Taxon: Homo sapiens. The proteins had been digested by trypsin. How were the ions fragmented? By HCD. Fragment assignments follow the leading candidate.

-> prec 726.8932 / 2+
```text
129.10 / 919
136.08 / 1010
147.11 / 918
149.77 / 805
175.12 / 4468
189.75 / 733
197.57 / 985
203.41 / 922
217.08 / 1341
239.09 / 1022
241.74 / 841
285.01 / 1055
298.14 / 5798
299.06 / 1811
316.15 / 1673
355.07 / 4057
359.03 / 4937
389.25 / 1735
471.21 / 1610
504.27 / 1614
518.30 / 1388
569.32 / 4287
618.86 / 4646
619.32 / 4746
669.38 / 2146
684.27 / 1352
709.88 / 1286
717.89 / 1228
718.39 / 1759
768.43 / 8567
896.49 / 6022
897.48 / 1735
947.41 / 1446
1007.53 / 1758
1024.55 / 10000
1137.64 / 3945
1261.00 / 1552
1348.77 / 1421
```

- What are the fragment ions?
  y8 (1024.55); y6 (768.43); y7 (896.49); b3-H2O (298.14); y10++ (618.86); y1 (175.12); y9++ (569.32); y9 (1137.64); y11++ (669.38); precursor-H2O++ isotope (718.39); y8-NH3 (1007.53); y3 (389.25); b3 (316.15); y8-NH3++ (504.27); y4 (518.30); b2 (217.08); precursor-H2O++ (717.89)

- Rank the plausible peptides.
  N[Deamidated]TVLQQHLETLR (very high, 99%)

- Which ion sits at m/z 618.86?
  Ion: y10++. m/z: 618.86. Corresponds to the last 10 residues (VLQQHLETLR), charge 2+.

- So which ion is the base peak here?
  The signal at m/z 1024.55 is annotated y8: the last 8 residues (QQHLETLR), charge 1+.

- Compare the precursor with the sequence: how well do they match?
  Expected m/z 726.8939; deviation -1.0 ppm.

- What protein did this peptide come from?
  High mobility group protein 20A (HMG20A, Q9NP66), residues 278 to 289.